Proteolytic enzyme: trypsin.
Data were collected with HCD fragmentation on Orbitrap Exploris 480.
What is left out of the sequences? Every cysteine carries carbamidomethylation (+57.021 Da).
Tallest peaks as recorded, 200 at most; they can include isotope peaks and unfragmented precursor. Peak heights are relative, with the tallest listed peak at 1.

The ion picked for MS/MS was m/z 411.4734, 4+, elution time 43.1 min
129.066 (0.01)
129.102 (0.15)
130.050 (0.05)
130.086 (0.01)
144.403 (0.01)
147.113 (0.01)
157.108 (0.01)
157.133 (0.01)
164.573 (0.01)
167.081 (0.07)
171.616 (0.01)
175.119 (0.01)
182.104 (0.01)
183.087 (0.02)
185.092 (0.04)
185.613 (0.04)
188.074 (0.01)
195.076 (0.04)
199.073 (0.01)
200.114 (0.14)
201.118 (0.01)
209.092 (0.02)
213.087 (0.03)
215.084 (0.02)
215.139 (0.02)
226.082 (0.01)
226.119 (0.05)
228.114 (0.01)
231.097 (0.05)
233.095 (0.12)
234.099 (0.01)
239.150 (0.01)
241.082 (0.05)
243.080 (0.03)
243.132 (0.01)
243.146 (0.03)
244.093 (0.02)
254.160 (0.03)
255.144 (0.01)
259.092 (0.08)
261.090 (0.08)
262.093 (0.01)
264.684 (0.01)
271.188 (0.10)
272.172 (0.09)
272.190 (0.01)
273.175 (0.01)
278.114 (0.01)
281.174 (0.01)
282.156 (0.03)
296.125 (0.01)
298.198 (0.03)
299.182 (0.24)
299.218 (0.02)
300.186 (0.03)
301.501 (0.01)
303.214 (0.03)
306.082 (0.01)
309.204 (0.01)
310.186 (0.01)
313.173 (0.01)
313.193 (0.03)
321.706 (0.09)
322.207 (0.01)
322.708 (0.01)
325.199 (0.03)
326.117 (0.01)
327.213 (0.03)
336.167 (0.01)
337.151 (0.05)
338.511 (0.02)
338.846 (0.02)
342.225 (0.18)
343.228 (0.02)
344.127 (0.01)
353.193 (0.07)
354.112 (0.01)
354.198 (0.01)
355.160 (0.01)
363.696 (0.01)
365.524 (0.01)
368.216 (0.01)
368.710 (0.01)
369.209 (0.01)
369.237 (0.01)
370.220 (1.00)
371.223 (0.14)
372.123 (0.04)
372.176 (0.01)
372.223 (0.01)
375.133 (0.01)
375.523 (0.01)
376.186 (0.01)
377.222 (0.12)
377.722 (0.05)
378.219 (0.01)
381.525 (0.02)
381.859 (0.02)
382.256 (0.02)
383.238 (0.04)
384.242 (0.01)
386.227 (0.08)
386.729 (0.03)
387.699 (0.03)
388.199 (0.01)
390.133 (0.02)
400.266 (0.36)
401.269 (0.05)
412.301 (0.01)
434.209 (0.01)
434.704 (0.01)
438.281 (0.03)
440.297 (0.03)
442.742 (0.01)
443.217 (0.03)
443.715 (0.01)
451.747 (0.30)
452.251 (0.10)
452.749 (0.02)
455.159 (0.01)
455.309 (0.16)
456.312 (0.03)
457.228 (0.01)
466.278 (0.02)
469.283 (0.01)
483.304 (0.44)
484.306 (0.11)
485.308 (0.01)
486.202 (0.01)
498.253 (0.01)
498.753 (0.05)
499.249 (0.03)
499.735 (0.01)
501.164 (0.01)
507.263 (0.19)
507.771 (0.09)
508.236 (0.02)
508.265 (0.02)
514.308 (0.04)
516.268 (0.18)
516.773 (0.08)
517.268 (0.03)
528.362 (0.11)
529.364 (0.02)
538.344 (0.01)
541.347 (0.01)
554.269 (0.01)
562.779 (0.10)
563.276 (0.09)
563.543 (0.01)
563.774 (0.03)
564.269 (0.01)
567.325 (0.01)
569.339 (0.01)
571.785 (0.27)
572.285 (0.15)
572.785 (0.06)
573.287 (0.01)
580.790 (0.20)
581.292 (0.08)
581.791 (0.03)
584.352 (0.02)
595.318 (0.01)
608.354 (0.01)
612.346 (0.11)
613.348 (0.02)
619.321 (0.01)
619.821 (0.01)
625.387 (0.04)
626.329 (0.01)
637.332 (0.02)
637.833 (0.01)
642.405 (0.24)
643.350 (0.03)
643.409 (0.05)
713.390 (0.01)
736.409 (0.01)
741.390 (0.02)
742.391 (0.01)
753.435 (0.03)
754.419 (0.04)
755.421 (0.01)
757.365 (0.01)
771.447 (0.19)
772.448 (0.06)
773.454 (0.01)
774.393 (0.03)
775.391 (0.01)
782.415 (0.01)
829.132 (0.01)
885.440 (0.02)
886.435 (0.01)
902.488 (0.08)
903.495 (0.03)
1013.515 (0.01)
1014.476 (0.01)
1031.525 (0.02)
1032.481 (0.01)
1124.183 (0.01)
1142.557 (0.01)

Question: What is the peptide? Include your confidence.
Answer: [+43.0058]-RVALEEMENKPRK (fairly high)

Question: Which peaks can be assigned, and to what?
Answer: 147.113 [y1] | 303.214 [y2] | 400.266 [y3] | 528.362 [y4] | 264.684 [y4++] | 642.405 [y5] | 321.706 [y5++] | 771.447 [y6] | 386.227 [y6++] | 902.488 [y7] | 451.747 [y7++] | 301.501 [y7+++] | 1031.525 [y8] | 516.268 [y8++] | 580.790 [y9++] | 637.332 [y10++] | 200.114 [b1] | 299.182 [b2] | 370.220 [b3] | 185.613 [b3++] | 483.304 [b4] | 612.346 [b5] | 741.390 [b6] | 129.102 [y1-H2O] | 130.086 [y1-NH3] | 382.256 [y3-H2O] | 383.238 [y3-NH3] | 313.193 [y5-NH3++] | 753.435 [y6-H2O] | 754.419 [y6-NH3] | 377.222 [y6-H2O++] | 442.742 [y7-H2O++] | 1013.515 [y8-H2O] | 507.263 [y8-H2O++] | 1142.557 [y9-H2O] | 571.785 [y9-H2O++] | 281.174 [b2-H2O] | 282.156 [b2-NH3] | 353.193 [b3-NH3] | 466.278 [b4-NH3] | 595.318 [b5-NH3] | 271.188 [a2] | 342.225 [a3] | 455.309 [a4] | 584.352 [a5] | 713.390 [a6] | 215.139 [internal-LE-CO] | 226.082 [internal-EN-H2O] | 231.097 [internal-EE-CO] | 233.095 [internal-EM-CO] | 241.082 [internal-EE-H2O] | 243.080 [internal-EM-H2O] | 243.132 [internal-LE] | 243.146 [internal-NK] | 244.093 [internal-EN] | 254.160 [internal-PR] | 259.092 [internal-EE] | 261.090 [internal-EM] | 372.123 [internal-EEM-H2O] | 372.176 [internal-LEE] | 375.133 [internal-MEN] | 390.133 [internal-EEM] | 201.118 [b1 isotope] | 234.099 [internal-EM-CO isotope] | 262.093 [internal-EM isotope] | 272.190 [a2 isotope] | 300.186 [b2 isotope] | 322.207 [y5++ isotope] | 322.708 [y5++ 2nd isotope] | 343.228 [a3 isotope] | 354.198 [b3-NH3 isotope] | 371.223 [b3 isotope] | 372.223 [b3 2nd isotope] | 377.722 [y6-H2O++ isotope] | 384.242 [y3-NH3 isotope] | 386.729 [y6++ isotope] | 401.269 [y3 isotope] | 452.251 [y7++ isotope] | 452.749 [y7++ 2nd isotope] | 456.312 [a4 isotope] | 484.306 [b4 isotope] | 485.308 [b4 2nd isotope] | 516.773 [y8++ isotope] | 529.364 [y4 isotope] | 572.285 [y9-H2O++ isotope] | 572.785 [y9-H2O++ 2nd isotope] | 573.287 [y9-H2O++ 3rd isotope] | 581.292 [y9++ isotope] | 581.791 [y9++ 2nd isotope] | 613.348 [b5 isotope] | 637.833 [y10++ isotope] | 643.409 [y5 isotope] | 742.391 [b6 isotope] | 755.421 [y6-NH3 isotope] | 772.448 [y6 isotope] | 773.454 [y6 2nd isotope] | 903.495 [y7 isotope]

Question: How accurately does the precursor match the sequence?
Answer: Taking 411.4728 as the calculated m/z, the error equals +1.5 ppm.

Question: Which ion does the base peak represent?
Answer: That peak, m/z 370.220, is b3: the first 3 residues (RVA), charge 1+.